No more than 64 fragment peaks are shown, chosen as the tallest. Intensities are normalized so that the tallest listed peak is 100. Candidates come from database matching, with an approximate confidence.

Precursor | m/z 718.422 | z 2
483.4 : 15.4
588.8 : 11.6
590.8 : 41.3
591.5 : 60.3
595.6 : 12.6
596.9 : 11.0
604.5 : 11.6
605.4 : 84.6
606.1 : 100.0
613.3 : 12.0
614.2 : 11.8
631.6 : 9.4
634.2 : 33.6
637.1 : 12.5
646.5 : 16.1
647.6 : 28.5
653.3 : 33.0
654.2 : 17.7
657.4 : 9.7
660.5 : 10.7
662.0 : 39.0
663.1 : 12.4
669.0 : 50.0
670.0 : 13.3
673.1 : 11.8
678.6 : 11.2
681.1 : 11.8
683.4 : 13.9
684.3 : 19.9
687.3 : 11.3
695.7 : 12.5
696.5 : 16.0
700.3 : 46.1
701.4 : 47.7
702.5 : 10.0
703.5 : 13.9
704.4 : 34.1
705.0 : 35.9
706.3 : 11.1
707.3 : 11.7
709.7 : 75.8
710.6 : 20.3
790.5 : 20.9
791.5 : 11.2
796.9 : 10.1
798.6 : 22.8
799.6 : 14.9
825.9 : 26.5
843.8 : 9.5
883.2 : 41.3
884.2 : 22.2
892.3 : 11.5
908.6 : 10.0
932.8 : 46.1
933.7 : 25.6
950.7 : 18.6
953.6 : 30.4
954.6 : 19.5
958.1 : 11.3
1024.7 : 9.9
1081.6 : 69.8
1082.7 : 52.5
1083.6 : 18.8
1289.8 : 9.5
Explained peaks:
ion	m/z
b5	483.4
y11^2	605.4
b6	646.5
y12^2	662.0
y6	703.5
p-18^2	709.7
y7	790.5
y7 iso1	791.5
y8	953.6
y8 iso1	954.6
y9	1024.7
y10	1081.6
y10 iso1	1082.7
b12	1289.8
Proposed peptides:
  LLKGAYSC(+57.02)LALVK, firm, 99%
Formula: C66H114N16O17S
Calculated mass: 1434.8269 Da
Share of listed intensity explained: 30%
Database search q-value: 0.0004
Protein match: amidophosphoribosyltransferase (CHLRE_05g234638v5, A0A2K3DSL4)
Protein positions: 256-268
Taxon: Chlamydomonas reinhardtii
Residues the ladder does not order: C8-V12

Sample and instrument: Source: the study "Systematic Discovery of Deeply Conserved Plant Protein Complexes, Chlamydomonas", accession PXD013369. Source species: Chlamydomonas reinhardtii. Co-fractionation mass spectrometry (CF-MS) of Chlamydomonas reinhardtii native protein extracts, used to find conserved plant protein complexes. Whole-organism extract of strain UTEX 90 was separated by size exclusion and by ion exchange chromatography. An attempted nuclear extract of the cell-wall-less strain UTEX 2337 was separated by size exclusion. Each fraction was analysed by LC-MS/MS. Sample conditions: run type: fraction series; strain: UTEX 2337 (cell wall-less); material: whole cells; extract: nuclear extract (CelLytic PN kit); method: size exclusion fractionation (BioSep-SEC-s4000), Orbitrap Fusion; fraction: 27. The digest was prepared with trypsin. Fragment masses are of low resolution, good to about 0.5 m/z.